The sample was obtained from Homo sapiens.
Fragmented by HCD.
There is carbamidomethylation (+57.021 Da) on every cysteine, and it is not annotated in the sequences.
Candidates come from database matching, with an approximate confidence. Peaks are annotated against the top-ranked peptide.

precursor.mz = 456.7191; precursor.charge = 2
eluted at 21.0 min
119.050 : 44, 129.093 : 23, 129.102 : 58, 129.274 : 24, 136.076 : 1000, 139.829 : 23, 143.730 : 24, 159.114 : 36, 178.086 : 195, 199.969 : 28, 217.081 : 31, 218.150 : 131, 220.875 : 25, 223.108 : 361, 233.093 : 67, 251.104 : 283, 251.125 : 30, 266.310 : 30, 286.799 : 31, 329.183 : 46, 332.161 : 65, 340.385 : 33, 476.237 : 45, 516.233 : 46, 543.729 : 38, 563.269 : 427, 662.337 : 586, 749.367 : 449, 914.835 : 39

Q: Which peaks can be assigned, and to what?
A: Imm-Y (136.08) | y6 (662.34) | y7 (749.37) | y5 (563.27) | a2 (223.11) | b2 (251.10) | y2 (218.15) | b2-H2O (233.09) | b3-H2O (332.16) | y1-H2O (129.10) | y3-H2O (329.18) | y4 (476.24) | SE internal (217.08)

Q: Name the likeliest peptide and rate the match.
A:
1. YSVSEEAK [99%]

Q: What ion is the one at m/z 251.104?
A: m/z 251.104 is assigned as b2, that is, the first 2 residues (YS), charge 1+.